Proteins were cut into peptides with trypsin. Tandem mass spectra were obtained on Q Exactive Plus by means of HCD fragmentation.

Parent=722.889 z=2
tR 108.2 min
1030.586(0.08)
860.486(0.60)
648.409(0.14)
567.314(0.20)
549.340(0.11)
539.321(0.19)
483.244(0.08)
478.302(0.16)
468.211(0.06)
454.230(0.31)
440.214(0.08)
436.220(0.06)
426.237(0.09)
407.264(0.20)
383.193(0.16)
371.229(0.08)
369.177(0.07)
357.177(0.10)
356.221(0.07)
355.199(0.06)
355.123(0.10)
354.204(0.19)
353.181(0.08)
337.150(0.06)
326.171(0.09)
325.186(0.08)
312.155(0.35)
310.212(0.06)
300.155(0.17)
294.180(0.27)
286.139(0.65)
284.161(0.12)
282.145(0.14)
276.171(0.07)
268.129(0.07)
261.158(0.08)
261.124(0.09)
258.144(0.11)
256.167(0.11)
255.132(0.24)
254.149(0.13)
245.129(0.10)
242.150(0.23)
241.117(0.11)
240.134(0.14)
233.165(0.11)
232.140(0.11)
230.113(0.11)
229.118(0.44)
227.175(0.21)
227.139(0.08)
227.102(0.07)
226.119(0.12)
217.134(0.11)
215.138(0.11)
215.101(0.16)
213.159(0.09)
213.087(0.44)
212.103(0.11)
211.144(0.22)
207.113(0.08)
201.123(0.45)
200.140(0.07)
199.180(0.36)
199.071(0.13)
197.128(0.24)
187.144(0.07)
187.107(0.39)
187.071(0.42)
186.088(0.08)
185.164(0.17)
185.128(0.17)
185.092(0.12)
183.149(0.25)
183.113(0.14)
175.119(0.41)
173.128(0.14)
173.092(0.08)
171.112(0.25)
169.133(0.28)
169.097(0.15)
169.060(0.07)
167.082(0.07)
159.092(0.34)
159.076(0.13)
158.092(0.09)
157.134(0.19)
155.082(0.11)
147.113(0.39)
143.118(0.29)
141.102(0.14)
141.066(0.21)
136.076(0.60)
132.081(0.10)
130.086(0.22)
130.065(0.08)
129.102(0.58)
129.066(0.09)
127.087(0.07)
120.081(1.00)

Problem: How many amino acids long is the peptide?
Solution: 14 residues.

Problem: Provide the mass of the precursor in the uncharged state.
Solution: (m/z − 1.00728) × 2 = 1443.763 Da.

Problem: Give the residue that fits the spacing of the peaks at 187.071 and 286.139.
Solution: That is a gap of 99.068, so it matches valine (V) (residue mass 99.068).

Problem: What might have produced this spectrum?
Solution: ADVEGLPDVAALFK - 0.99

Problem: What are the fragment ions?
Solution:
- 120.08: imm(F)
- 129.10: y1-H2O
- 130.09: y1-NH3
- 147.11: y1
- 159.08: a2
- 169.06: b2-H2O
- 187.07: b2
- 242.15: internal-VAA
- 256.17: internal-AAL
- 258.14: a3
- 268.13: b3-H2O
- 276.17: y2-H2O
- 282.15: internal-EGL-H2O
- 286.14: b3
- 294.18: y2
- 300.16: internal-EGL
- 312.16: internal-PDV
- 326.17: internal-LPD
- 357.18: internal-DVAA
- 383.19: internal-GLPD
- 407.26: y3
- 454.23: internal-PDVAA
- 478.30: y4
- 549.34: y5
- 567.31: internal-PDVAAL
- 648.41: y6
- 860.49: y8
- 1030.59: y10

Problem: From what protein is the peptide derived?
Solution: Rubrerythrin (BN381_170008, R4Z3C0, Candidatus Neomicrothrix), residues 53 to 66.

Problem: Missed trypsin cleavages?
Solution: Zero.

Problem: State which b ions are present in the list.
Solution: b2 and b3.